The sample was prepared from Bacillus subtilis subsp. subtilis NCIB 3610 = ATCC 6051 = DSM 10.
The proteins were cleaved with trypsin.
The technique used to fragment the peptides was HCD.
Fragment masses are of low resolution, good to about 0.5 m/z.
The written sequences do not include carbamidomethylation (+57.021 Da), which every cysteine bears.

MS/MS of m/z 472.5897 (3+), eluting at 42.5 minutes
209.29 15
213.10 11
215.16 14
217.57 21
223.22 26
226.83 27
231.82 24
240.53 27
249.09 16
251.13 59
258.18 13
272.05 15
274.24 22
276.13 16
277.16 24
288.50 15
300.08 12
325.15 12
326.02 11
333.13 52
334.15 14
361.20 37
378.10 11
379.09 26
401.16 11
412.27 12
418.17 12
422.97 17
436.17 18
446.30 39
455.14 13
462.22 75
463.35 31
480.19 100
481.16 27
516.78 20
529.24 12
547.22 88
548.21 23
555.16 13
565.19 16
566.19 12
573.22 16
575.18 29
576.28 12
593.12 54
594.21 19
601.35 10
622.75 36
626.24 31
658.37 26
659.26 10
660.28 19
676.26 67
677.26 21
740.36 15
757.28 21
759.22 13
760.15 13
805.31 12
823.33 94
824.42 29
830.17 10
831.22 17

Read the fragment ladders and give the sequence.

With a charge of 3+, the precursor at m/z 472.5897 amounts to 1414.747 Da as a neutral molecule.

The y series goes from the C-terminus, and its starting value is water plus a proton (19.018):
y2 276.13: +257.11 = a gap consistent with A + W, or C(+57.02) + P, or E + K/Q, or R + T
y3 333.13: +57.00 = G
y4 446.30: +113.17 = L/I
y5 547.22: +100.92 = T
y6 676.26: +129.04 = E
y7 823.33: +147.07 = F
From the last y ion to the intact peptide (MH+): 592.42 = a gap (residues unknown)

From the N-terminus, the b series, with one proton (1.007) as its origin:
b2 251.13: +250.12 = a gap consistent with H + L/I, or S + Y
b3 379.09: +127.96 = K/Q
b4 480.19: +101.10 = T
b5 593.12: +112.93 = L/I
b6 740.36: +147.24 = F

These steps get as far as [gap 250.12](K/Q)TLFETLG[gap 257.11], leaving the gaps open. L is written for L/I.

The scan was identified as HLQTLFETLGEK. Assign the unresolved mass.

Gap 250.12 -> HL (250.143)
Gap 257.11 -> EK (257.138)
The whole peptide comes to 1414.746 Da, against 1414.747 measured.

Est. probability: 99%
Ion assignments: 240.53 (b4++) | 251.13 (b2+) | 274.24 (y5++) | 276.13 (y2+) | 333.13 (y3+) | 379.09 (b3+) | 412.27 (y7++) | 446.30 (y4+) | 480.19 (b4+) | 481.16 (b4+ iso1) | 529.24 (y5-H2O+) | 547.22 (y5+) | 548.21 (y5+ iso1) | 593.12 (b5+) | 594.21 (b5+ iso1) | 626.24 (b11-H2O++) | 676.26 (y6+) | 677.26 (y6+ iso1) | 740.36 (b6+) | 823.33 (y7+) | 824.42 (y7+ iso1)